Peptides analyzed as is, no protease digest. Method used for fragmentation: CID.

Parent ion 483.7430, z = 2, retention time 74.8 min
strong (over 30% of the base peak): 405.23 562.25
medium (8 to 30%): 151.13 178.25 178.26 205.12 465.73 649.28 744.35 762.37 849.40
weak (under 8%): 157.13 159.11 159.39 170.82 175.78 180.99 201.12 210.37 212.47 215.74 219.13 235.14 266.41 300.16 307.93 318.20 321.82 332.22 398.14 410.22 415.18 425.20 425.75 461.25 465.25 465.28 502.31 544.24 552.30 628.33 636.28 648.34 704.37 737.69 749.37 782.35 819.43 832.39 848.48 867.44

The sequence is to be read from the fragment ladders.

Precursor neutral mass is 965.471 Da (m/z 483.7430, charge state 2+).

y ions: C-terminus first, starting mass water plus a proton (19.018):
y2 205.12: +186.10 = a gap (could be S + V, in either order)
y3 318.20: +113.08 = L/I
y4 405.23: +87.03 = S
y5 552.30: +147.07 = F
y7 782.35: +230.05 = possibly D + D
From the final y ion to the full peptide (MH+): 184.13 = a gap (could be A + L/I, in either order)

We read the b series from the N-terminus, starting from a proton (1.007):
b(n) 300.16: +299.15 = a gap (could be L/I + W, in either order)
b(n) 415.18: +115.02 = D
b(n) 562.25: +147.07 = F
b(n) 649.28: +87.03 = S
b(n) 762.37: +113.09 = L/I
b(n) 849.40: +87.03 = S
End of the b ladder to MH+ - H2O: 99.07 = V

b 300.16 plus y 782.35 differs from the neutral mass plus two protons by 115.02 = D

That gives {184.13}DDFSLSV; these steps do not settle the rest. Each L may be isoleucine.

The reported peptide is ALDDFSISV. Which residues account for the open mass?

The gap of 184.13 is AL, calculated 184.121.
Whole peptide: calculated 965.471 Da, measured 965.471.

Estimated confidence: secure, 99%
Peak annotations:
157.13: a2
201.12: internal-SI
205.12: y2
300.16: b3
318.20: y3
405.23: y4
415.18: b4
544.24: b5-H2O
552.30: y5
562.25: b5
649.28: b6
744.35: b7-H2O
762.37: b7
782.35: y7
849.40: b8